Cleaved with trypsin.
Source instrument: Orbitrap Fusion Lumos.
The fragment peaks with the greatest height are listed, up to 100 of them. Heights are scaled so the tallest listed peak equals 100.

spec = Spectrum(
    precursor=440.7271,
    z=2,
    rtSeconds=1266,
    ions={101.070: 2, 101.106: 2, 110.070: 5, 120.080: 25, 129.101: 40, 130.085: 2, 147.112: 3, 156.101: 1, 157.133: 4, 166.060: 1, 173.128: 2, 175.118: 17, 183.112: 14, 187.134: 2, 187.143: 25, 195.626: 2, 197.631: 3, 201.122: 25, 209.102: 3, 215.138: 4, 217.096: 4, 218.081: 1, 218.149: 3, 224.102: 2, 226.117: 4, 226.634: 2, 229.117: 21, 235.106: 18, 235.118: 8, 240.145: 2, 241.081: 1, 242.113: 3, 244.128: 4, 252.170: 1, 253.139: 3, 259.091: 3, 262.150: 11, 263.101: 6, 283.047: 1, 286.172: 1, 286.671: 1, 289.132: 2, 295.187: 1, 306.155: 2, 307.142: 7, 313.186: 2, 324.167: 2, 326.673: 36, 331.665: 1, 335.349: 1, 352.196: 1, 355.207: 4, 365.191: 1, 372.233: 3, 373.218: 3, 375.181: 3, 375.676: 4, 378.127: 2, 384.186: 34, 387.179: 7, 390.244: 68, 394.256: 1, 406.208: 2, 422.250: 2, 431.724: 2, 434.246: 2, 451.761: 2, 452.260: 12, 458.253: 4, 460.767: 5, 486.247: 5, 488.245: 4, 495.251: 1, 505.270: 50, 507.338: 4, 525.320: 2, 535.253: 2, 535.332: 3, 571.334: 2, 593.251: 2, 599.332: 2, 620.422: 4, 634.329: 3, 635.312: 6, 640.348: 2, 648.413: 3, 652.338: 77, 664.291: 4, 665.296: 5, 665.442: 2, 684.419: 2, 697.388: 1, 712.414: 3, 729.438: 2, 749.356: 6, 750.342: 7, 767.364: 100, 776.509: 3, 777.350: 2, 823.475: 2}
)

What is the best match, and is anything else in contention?
IDFDKSR (0.99)

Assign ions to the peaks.
175.118 = y1, 262.150 = y2, 390.244 = y3, 505.270 = y4, 253.139 = y4^2, 652.338 = y5, 326.673 = y5^2, 767.364 = y6, 384.186 = y6^2, 229.117 = b2, 372.233 = y3-H2O, 373.218 = y3-NH3, 488.245 = y4-NH3, 634.329 = y5-H2O, 635.312 = y5-NH3, 749.356 = y6-H2O, 750.342 = y6-NH3, 375.181 = y6-H2O^2, 375.676 = y6-NH3^2, 201.122 = a2, 431.724 = p-H2O^2, 235.106 = int(DF-CO), 244.128 = int(DK), 263.101 = int(DF), 378.127 = int(DFD), 101.106 = imm. K, 120.080 = imm. F

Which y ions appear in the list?
y1, y2, y3, y4, y5 and y6.

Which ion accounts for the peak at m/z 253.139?
m/z 253.139 is y4^2: the last 4 residues (DKSR), charge 2+.

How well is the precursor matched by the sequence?
The calculated value is m/z 440.7298, and the resulting error is -6.1 ppm.